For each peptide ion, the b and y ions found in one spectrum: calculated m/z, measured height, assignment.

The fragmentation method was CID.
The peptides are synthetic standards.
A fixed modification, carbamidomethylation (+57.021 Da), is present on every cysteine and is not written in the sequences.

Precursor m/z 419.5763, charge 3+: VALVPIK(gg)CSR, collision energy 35
• 171.113 -- 180 b2
• 175.119 -- 10 y1
• 211.594 -- 10 y3²⁺
• 262.151 -- 20 y2
• 284.197 -- 110 b3
• 332.663 -- 90 y4²⁺
• 383.265 -- 100 b4
• 437.732 -- 999 y6²⁺
• 480.318 -- 20 b5
• 487.266 -- 200 y7²⁺
• 541.805 -- 20 b9²⁺
• 543.808 -- 829 y8²⁺
• 579.327 -- 350 y9²⁺
• 593.402 -- 20 b6
• 664.320 -- 40 y4
• 874.456 -- 70 y6

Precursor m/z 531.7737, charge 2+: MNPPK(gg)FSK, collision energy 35
• 246.091 -- 210 b2
• 381.213 -- 20 y3
• 409.232 -- 999 y6²⁺
• 466.253 -- 70 y7²⁺
• 720.404 -- 60 y5
• 817.457 -- 669 y6
• 931.500 -- 10 y7

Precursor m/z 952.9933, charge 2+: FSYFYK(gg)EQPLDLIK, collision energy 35
• 373.281 -- 120 y3
• 398.171 -- 80 b3
• 488.308 -- 130 y4
• 545.239 -- 50 b4
• 599.346 -- 40 y9²⁺
• 601.392 -- 30 y5
• 680.877 -- 200 y10²⁺
• 698.445 -- 999 y6
• 708.303 -- 60 b5
• 709.343 -- 20 b10²⁺
• 754.411 -- 180 y11²⁺
• 766.856 -- 20 b11²⁺
• 823.398 -- 60 b12²⁺
• 826.503 -- 240 y7
• 835.943 -- 410 y12²⁺
• 879.459 -- 90 y13²⁺
• 955.546 -- 40 y8
• 1079.483 -- 220 b7
• 1197.684 -- 460 y9
• 1207.542 -- 390 b8
• 1304.595 -- 20 b9
• 1360.747 -- 330 y10
• 1417.679 -- 70 b10
• 1507.816 -- 90 y11
• 1532.706 -- 100 b11
• 1645.790 -- 60 b12
• 1758.874 -- 100 b13

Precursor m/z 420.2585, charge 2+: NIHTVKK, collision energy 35
• 147.113 -- 140 y1
• 228.134 -- 150 b2
• 275.208 -- 50 y2
• 306.695 -- 240 y5²⁺
• 347.206 -- 150 b6²⁺
• 363.237 -- 120 y6²⁺
• 365.193 -- 140 b3
• 374.276 -- 60 y3
• 466.241 -- 150 b4
• 475.324 -- 260 y4
• 565.309 -- 190 b5
• 612.383 -- 999 y5
• 693.404 -- 190 b6
• 725.467 -- 10 y6

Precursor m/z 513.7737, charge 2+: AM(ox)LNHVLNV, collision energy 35
• 219.080 -- 30 b2
• 232.129 -- 210 y2
• 332.164 -- 10 b3
• 341.671 -- 10 b6²⁺
• 345.213 -- 50 y3
• 398.213 -- 80 b7²⁺
• 444.282 -- 20 y4
• 446.207 -- 270 b4
• 455.234 -- 999 b8²⁺
• 478.255 -- 20 y8²⁺
• 581.341 -- 10 y5
• 583.266 -- 30 b5
• 682.334 -- 100 b6
• 695.383 -- 30 y6
• 795.418 -- 509 b7
• 808.468 -- 80 y7
• 909.461 -- 90 b8

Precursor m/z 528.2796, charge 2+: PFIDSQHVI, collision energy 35
• 231.170 -- 70 y2
• 245.128 -- 200 b2
• 358.213 -- 50 b3
• 368.229 -- 40 y3
• 406.219 -- 40 y7²⁺
• 413.198 -- 559 b7²⁺
• 462.732 -- 999 b8²⁺
• 473.239 -- 100 b4
• 479.753 -- 50 y8²⁺
• 496.288 -- 100 y4
• 583.320 -- 70 y5
• 688.330 -- 30 b6
• 698.347 -- 160 y6
• 811.431 -- 340 y7
• 825.389 -- 240 b7
• 924.457 -- 280 b8
• 958.499 -- 60 y8

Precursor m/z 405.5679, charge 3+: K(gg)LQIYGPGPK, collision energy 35
• 199.624 -- 50 y4²⁺
• 228.134 -- 30 y5²⁺
• 244.166 -- 20 y2
• 299.190 -- 150 b4²⁺
• 301.187 -- 30 y3
• 309.666 -- 440 y6²⁺
• 356.229 -- 250 b2
• 380.721 -- 460 b5²⁺
• 398.240 -- 80 y4
• 409.232 -- 30 b6²⁺
• 430.237 -- 130 y8²⁺
• 455.261 -- 999 y5
• 484.288 -- 420 b3
• 486.269 -- 30 b8²⁺
• 597.372 -- 400 b4
• 618.325 -- 649 y6
• 731.409 -- 220 y7
• 760.435 -- 20 b5

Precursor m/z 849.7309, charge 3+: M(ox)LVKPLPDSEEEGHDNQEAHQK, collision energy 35
• 261.127 -- 60 b2
• 275.171 -- 30 y2
• 360.195 -- 190 b3
• 398.243 -- 10 b7²⁺
• 412.230 -- 60 y3
• 427.709 -- 10 y7²⁺
• 455.757 -- 10 b8²⁺
• 483.267 -- 110 y4
• 485.223 -- 20 y8²⁺
• 488.290 -- 40 b4
• 553.752 -- 70 y9²⁺
• 563.794 -- 20 b10²⁺
• 582.263 -- 80 y10²⁺
• 585.343 -- 40 b5
• 612.310 -- 50 y5
• 628.316 -- 40 b11²⁺
• 646.784 -- 40 y11²⁺
• 692.837 -- 20 b12²⁺
• 698.427 -- 50 b6
• 711.306 -- 60 y12²⁺
• 721.348 -- 30 b13²⁺
• 740.369 -- 70 y6
• 775.827 -- 150 y13²⁺
• 789.877 -- 70 b14²⁺
• 795.480 -- 50 b7
• 819.343 -- 370 y14²⁺
• 854.411 -- 50 y7
• 876.856 -- 10 y15²⁺
• 904.412 -- 60 b16²⁺
• 910.507 -- 140 b8
• 925.383 -- 240 y16²⁺
• 968.441 -- 30 b17²⁺
• 969.438 -- 140 y8
• 981.925 -- 40 y17²⁺
• 997.539 -- 30 b9
• 1030.451 -- 999 y18²⁺
• 1032.963 -- 150 b18²⁺
• 1068.481 -- 140 b19²⁺
• 1094.499 -- 350 y19²⁺
• 1106.497 -- 70 y9
• 1126.581 -- 30 b10
• 1137.011 -- 160 b20²⁺
• 1144.033 -- 50 y20²⁺
• 1163.519 -- 80 y10
• 1201.040 -- 20 b21²⁺
• 1255.624 -- 30 b11
• 1292.561 -- 20 y11
• 1384.667 -- 40 b12
• 1421.604 -- 20 y12
• 1441.688 -- 20 b13
• 1637.679 -- 20 y14

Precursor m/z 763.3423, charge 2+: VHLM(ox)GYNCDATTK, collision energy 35
• 237.135 -- 400 b2
• 248.160 -- 20 y2
• 349.208 -- 60 y3
• 350.219 -- 400 b3
• 420.245 -- 80 y4
• 486.708 -- 20 y8²⁺
• 497.254 -- 160 b4
• 535.272 -- 40 y5
• 554.276 -- 40 b5
• 588.737 -- 60 y10²⁺
• 589.242 -- 40 b10²⁺
• 639.766 -- 20 b11²⁺
• 645.279 -- 180 y11²⁺
• 690.290 -- 380 b12²⁺
• 695.303 -- 100 y6
• 713.808 -- 999 y12²⁺
• 717.339 -- 180 b6
• 809.346 -- 180 y7
• 831.382 -- 40 b7
• 972.409 -- 100 y8
• 1029.431 -- 480 y9
• 1106.439 -- 40 b9
• 1176.466 -- 420 y10
• 1177.476 -- 420 b10
• 1278.524 -- 60 b11
• 1289.550 -- 759 y11
• 1379.572 -- 60 b12

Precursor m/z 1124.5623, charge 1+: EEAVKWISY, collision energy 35
• 330.130 -- 20 b3
• 429.198 -- 100 b4
• 557.293 -- 90 b5
• 568.277 -- 30 y4
• 696.372 -- 270 y5
• 743.372 -- 480 b6
• 795.440 -- 100 y6
• 856.456 -- 999 b7
• 866.477 -- 90 y7
• 943.488 -- 460 b8
• 995.520 -- 40 y8